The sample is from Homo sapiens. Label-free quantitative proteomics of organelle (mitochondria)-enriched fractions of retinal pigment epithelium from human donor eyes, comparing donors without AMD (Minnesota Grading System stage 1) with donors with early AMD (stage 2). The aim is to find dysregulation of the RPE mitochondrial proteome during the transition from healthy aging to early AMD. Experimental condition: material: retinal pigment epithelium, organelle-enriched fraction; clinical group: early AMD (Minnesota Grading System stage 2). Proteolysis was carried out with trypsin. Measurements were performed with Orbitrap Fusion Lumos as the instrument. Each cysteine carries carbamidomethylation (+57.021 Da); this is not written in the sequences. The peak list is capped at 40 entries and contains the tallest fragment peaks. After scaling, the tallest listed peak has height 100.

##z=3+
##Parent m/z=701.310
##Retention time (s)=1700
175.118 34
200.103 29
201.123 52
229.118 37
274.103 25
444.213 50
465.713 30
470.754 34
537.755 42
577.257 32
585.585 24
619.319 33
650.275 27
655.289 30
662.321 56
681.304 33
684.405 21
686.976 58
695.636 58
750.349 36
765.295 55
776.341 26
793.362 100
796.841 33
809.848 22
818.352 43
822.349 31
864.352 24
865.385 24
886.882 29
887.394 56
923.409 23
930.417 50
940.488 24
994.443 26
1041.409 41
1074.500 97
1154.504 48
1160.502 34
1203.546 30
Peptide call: DLTHSDSESSLHMSDR[Deamidated]QR
Estimated probability: 0.90
Alternatives: -
Modifications: citrullination on R16; Molecular formula: C82H132N28O35S; Monoisotopic mass: 2100.9131 Da; Explained intensity: 38%; Backbone bonds with an ion: 7 of 17; Protein: Stromal interaction molecule 1 (STIM1, Q13586); Protein positions: 515-532; Observed mass: 2100.908 Da; Order taken from the database: D1-L2, S5-L11, S14-Q17
Assigned peaks: 175.12 is y1 +R, 662.32 is y5, 793.36 is y6 +M, 930.42 is y7 +H, 465.71 is y7^2, 818.35 is y14^2, 886.88 is y15^2 +H, 229.12 is b2 +DL, 655.29 is b12^2, 776.34 is y6-NH3, 1041.41 is b10-H2O, 201.12 is a2, 695.64 is prec-NH3^3